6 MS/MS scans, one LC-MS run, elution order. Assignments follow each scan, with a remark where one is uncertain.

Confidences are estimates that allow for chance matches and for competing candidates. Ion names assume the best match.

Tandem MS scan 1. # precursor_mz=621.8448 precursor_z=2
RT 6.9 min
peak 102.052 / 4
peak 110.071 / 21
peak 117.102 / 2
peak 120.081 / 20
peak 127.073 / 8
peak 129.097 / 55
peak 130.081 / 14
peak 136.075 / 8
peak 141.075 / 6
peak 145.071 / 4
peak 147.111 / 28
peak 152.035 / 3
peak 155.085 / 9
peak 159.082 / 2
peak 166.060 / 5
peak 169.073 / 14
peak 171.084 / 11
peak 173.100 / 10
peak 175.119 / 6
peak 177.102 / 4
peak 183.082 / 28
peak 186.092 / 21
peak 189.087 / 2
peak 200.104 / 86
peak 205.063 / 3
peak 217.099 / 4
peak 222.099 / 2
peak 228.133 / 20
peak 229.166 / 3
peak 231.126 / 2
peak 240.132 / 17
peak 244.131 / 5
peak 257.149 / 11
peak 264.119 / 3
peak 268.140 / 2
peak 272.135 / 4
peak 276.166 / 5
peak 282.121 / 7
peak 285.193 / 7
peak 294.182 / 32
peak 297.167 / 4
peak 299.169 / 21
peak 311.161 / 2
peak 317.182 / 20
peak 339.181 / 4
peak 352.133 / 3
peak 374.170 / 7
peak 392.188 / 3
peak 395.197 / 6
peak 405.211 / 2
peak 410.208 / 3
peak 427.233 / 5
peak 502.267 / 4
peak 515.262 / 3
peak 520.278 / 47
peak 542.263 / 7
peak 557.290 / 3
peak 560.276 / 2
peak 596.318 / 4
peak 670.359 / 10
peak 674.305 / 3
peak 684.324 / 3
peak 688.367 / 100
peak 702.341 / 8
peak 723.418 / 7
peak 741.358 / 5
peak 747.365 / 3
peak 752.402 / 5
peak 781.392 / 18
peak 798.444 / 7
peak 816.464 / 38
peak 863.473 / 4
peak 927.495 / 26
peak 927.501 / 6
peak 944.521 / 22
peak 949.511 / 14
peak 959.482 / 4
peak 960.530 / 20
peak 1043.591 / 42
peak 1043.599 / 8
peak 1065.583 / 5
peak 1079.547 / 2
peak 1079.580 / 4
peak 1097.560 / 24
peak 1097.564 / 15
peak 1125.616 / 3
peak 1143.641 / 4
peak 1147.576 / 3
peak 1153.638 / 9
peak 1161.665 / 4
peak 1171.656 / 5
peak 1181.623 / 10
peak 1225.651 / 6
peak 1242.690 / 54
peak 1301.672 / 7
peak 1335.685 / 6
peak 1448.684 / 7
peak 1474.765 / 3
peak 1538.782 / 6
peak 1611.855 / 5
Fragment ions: 147.111 (y1 +K), 294.182 (y2 +F), 520.278 (y4 +PE), 688.367 (y6 +PA), 816.464 (y7 +K), 944.521 (y8 +Q), 1043.591 (y9 +V), 1171.656 (y10 +Q), 200.104 (b2 +AQ), 299.169 (b3 +V), 427.233 (b4 +Q), 723.418 (b7 +KPA), 949.511 (b9 +PE), 405.211 (y3-H2O), 502.267 (y4-H2O), 670.359 (y6-H2O), 927.495 (y8-NH3), 1153.638 (y10-H2O), 410.208 (b4-NH3), 1079.547 (b10-NH3), 1242.690 (prec), 228.133 (int. QV), 374.170 (int. PEF), 542.263 (int. PAPEF), 120.081 (imm. F)
What it could be:
1) AQVQKPAPEFK (prob. 0.99)

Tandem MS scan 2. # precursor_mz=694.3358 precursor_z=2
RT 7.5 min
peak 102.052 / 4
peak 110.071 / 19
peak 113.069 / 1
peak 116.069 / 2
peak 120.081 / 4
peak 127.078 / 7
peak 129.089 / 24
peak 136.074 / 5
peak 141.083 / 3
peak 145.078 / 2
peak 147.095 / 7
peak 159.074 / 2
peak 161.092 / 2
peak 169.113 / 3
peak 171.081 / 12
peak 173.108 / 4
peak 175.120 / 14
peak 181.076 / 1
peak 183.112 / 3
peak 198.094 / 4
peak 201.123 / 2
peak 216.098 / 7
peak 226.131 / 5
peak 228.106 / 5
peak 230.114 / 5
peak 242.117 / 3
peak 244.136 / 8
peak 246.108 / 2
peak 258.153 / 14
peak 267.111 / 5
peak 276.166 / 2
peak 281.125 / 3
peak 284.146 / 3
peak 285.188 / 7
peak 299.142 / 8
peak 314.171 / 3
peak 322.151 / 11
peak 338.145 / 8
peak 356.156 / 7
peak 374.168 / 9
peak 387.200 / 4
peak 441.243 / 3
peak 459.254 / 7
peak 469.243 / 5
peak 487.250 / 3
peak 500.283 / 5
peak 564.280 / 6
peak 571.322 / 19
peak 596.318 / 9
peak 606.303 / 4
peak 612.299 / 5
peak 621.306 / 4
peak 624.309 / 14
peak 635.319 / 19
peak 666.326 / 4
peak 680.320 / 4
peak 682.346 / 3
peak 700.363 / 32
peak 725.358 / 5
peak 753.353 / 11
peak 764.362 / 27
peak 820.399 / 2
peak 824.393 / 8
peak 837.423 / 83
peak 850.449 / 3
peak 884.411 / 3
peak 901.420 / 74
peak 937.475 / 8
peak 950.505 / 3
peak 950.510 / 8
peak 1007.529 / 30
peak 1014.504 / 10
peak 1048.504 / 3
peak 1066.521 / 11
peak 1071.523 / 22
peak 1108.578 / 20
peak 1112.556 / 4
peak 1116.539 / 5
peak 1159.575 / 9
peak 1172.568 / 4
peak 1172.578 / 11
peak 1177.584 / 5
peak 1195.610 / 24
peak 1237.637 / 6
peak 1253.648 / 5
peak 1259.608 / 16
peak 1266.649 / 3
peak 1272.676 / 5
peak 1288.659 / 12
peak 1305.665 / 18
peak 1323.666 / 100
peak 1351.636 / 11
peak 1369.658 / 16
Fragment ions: 175.120 (y1 +R), 322.151 (y2 +M(+15.99)), 564.280 (y4 +LE), 635.319 (y5 +A), 764.362 (y6 +E), 901.420 (y7 +H), 1014.504 (y8 +I), 1071.523 (y9 +G), 1172.578 (y10 +T), 1259.608 (y11 +S), 216.098 (b3 +GAS), 374.168 (b5 +TG), 487.250 (b6 +I), 624.309 (b7 +H), 753.353 (b8 +E), 824.393 (b9 +A), 937.475 (b10 +L), 469.243 (b10²⁺), 1066.521 (b11 +E), 387.200 (y3-CH4SO), 500.283 (y4-CH4SO), 571.322 (y5-CH4SO), 700.363 (y6-CH4SO), 837.423 (y7-CH4SO), 950.505 (y8-CH4SO), 1007.529 (y9-CH4SO), 1108.578 (y10-CH4SO), 1195.610 (y11-CH4SO), 621.306 (y11-H2O²⁺), 1266.649 (y12-CH4SO), 356.156 (b5-H2O), 606.303 (b7-H2O), 1048.504 (b11-H2O), 459.254 (a6), 596.318 (a7), 725.358 (a8), 246.108 (int. STG), 314.171 (int. EAL), 338.145 (int. HEA), 110.071 (imm. H)
What it could be:
1) GASTGIHEALEM(+15.99)R (prob. 0.99)

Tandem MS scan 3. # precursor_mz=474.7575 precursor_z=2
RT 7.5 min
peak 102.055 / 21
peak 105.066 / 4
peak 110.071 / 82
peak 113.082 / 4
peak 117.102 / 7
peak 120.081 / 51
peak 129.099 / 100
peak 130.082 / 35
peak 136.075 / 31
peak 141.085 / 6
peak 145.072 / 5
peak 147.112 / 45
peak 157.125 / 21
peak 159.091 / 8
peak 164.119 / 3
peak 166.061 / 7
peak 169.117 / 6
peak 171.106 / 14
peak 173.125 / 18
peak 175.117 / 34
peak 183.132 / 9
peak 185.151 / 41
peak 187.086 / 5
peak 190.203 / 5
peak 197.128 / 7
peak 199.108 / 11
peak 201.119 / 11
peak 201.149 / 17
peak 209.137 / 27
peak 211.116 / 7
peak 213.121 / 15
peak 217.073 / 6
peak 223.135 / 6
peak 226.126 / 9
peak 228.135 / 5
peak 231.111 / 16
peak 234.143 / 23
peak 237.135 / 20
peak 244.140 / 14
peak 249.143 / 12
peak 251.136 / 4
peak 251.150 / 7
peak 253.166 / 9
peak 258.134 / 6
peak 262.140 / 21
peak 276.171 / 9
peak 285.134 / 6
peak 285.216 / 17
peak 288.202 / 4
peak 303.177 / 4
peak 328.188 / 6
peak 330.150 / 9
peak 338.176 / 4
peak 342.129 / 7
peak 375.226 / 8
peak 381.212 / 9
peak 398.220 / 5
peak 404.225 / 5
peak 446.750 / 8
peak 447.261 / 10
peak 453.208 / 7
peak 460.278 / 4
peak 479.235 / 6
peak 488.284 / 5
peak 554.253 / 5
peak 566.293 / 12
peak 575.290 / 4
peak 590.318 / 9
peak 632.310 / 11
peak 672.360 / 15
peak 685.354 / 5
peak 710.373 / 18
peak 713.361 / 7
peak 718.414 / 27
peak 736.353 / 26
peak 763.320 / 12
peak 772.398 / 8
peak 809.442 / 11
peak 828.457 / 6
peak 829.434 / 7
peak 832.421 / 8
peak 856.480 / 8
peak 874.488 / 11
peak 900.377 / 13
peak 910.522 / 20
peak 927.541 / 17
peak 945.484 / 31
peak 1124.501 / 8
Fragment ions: 147.112 (y1 +K), 234.143 (y2 +S), 381.212 (y3 +F), 710.373 (y6 +SEL), 809.442 (y7 +V), 237.135 (b2 +HV), 453.208 (b4 +SE), 566.293 (b5 +L), 713.361 (b6 +F), 209.137 (a2), 102.055 (imm. E), 110.071 (imm. H), 120.081 (imm. F)
What it could be:
1) HVSELFSK via the M+2 peak (prob. 0.99)

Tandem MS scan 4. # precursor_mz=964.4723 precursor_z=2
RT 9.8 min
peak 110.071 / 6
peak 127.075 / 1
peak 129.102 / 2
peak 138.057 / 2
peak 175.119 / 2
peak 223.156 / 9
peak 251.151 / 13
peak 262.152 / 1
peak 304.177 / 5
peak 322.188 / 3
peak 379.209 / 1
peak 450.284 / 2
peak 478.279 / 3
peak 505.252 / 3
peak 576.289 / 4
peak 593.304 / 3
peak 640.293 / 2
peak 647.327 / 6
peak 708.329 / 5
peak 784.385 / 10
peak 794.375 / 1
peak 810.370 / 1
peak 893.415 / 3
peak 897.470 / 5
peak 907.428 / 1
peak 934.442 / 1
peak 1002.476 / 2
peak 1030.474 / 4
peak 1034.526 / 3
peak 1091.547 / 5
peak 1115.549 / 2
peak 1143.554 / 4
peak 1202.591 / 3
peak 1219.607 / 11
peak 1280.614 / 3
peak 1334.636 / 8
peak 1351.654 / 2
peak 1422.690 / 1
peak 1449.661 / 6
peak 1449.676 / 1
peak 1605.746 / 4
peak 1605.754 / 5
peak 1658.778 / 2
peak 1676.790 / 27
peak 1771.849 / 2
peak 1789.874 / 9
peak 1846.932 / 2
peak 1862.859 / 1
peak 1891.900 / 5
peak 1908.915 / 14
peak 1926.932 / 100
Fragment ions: 175.119 (y1 +R), 262.152 (y2 +S), 505.252 (y4 +GW), 576.289 (y5 +A), 647.327 (y6 +A), 784.385 (y7 +H), 897.470 (y8 +L), 1034.526 (y9 +H), 1091.547 (y10 +G), 1219.607 (y11 +Q), 1334.636 (y12 +D), 1449.661 (y13 +D), 1605.754 (y15 +GV), 1676.790 (y16 +A), 1789.874 (y17 +L), 251.151 (b2 +HL), 322.188 (b3 +A), 379.209 (b4 +G), 478.279 (b5 +V), 593.304 (b6 +D), 708.329 (b7 +D), 893.415 (b9 +QG), 1030.474 (b10 +H), 1143.554 (b11 +L), 1280.614 (b12 +H), 1351.654 (b13 +A), 1422.690 (b14 +A), 1202.591 (y11-NH3), 794.375 (y15-H2O²⁺), 1658.778 (y16-H2O), 1771.849 (y17-H2O), 304.177 (b3-H2O), 223.156 (a2), 450.284 (a5), 1002.476 (a10), 1926.932 (prec), 110.071 (imm. H)
What it could be:
1) HLAGVDDQGHLHAAGWSR via the M+1 peak (prob. 0.99)

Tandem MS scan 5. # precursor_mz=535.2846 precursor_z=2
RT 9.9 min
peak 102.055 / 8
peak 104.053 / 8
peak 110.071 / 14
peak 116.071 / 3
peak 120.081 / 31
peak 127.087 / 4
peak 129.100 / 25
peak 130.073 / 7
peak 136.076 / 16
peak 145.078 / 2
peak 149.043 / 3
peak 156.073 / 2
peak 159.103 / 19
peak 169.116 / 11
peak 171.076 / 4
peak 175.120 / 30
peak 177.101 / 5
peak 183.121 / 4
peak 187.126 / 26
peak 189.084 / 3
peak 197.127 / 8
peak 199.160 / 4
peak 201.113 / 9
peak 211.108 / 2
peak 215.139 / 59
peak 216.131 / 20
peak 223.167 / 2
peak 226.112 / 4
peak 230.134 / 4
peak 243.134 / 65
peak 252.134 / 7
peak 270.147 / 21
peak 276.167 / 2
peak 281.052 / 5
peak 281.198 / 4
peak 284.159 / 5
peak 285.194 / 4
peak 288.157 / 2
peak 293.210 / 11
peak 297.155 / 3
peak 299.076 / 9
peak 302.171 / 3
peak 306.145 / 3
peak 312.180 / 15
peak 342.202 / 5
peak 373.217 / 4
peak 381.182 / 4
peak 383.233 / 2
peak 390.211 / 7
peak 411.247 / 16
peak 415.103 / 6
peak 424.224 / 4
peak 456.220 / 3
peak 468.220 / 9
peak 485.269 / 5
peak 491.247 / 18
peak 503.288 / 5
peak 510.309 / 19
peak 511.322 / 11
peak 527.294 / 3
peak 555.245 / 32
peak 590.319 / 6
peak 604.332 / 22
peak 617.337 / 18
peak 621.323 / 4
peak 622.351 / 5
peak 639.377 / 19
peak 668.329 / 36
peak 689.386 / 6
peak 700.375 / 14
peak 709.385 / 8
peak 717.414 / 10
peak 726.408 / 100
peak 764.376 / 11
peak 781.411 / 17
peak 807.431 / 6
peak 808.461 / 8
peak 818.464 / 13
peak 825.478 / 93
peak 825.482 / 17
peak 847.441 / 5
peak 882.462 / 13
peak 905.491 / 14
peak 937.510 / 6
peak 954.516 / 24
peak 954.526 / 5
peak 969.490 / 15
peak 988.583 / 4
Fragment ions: 381.182 (y3 +SM(+15.99)K), 468.220 (y4 +S), 555.245 (y5 +S), 668.329 (y6 +L), 781.411 (y7 +L), 882.462 (y8 +T), 969.490 (y9 +S), 288.157 (b3 +VST), 491.247 (y5-CH4SO), 604.332 (y6-CH4SO), 717.414 (y7-CH4SO), 764.376 (y7-NH3), 818.464 (y8-CH4SO), 905.491 (y9-CH4SO), 270.147 (b3-H2O), 383.233 (b4-H2O), 104.053 (imm. M)
What it could be:
1) VSTLLSSSM(+15.99)K via the M+1 peak (prob. 0.90)

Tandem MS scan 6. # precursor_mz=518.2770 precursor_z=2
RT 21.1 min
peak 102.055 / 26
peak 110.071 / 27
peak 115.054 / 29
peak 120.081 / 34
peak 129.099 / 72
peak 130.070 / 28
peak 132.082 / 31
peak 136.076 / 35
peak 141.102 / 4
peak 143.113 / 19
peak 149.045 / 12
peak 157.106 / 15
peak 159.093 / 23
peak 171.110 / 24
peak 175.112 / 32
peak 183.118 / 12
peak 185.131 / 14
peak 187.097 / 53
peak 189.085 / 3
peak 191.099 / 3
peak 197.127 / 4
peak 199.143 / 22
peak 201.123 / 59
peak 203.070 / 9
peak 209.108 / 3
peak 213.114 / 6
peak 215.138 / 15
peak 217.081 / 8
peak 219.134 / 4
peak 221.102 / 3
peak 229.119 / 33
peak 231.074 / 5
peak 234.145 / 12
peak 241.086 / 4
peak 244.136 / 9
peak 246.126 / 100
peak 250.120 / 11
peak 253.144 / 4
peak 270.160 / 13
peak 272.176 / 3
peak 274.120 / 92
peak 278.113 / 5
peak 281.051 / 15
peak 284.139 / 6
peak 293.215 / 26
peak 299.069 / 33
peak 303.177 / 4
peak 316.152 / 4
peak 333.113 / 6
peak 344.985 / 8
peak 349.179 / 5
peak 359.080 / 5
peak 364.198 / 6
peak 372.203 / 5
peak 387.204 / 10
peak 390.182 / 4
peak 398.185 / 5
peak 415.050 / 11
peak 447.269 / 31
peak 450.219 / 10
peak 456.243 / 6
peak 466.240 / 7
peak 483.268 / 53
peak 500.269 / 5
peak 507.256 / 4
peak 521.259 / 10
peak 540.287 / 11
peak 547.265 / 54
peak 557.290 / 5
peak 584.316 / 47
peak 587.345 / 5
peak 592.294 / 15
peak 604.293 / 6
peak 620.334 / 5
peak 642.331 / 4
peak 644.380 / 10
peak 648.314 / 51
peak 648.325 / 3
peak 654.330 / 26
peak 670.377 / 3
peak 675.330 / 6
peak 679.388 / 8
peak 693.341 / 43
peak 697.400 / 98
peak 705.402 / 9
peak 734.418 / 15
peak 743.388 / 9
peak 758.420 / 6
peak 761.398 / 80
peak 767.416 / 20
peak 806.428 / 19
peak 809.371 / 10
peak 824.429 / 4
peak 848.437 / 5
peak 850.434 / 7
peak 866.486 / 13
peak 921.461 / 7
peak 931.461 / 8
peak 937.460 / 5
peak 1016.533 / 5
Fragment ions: 234.145 (y2 +SK), 592.294 (y5 +DSR), 693.341 (y6 +T), 806.428 (y7 +L), 921.461 (y8 +D), 229.119 (b2 +LD), 675.330 (y6-H2O), 201.123 (a2)
What it could be:
1) LDLTDSRSK via the M+1 peak (prob. 0.55)
2) anything else (prob. 0.45)

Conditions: Proteins were digested with trypsin.